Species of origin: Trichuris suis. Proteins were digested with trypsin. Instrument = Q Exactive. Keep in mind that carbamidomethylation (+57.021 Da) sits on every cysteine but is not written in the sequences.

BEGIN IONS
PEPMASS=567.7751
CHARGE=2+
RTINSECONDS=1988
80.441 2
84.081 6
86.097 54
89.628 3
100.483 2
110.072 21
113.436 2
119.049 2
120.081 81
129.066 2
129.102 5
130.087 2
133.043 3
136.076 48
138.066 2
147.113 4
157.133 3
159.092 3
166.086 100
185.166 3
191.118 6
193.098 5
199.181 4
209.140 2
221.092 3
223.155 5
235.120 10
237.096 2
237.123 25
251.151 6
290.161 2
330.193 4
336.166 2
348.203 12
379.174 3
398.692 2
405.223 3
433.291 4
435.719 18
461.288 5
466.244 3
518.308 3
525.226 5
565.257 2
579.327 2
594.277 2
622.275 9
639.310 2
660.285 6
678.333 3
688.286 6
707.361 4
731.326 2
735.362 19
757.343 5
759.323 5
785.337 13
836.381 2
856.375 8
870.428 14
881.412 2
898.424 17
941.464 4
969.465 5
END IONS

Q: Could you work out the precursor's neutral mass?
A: Applying (m/z − 1.00728) × 2 yields 1133.536 Da.

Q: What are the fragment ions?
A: {"y1": 166.09, "y2": 237.12, "b3": 348.20, "b4": 461.29, "b5": 518.31, "b6": 678.33, "b7": 735.36, "b8": 898.42, "b9": 969.47, "b3-H2O": 330.19, "a4": 433.29, "a8": 870.43, "a9": 941.46, "internal GY-CO": 193.10, "internal GY": 221.09, "internal HL-CO": 223.16, "internal PH": 235.12, "internal HL": 251.15, "internal PHLG": 405.22, "internal PHLGC": 565.26, "internal PHLGCG": 622.28, "imm(L/I)": 86.10, "imm(H)": 110.07, "imm(F)": 120.08, "imm(C(cam))": 133.04, "imm(Y)": 136.08}

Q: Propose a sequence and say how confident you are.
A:
1. LPHLGCGYAF (secure)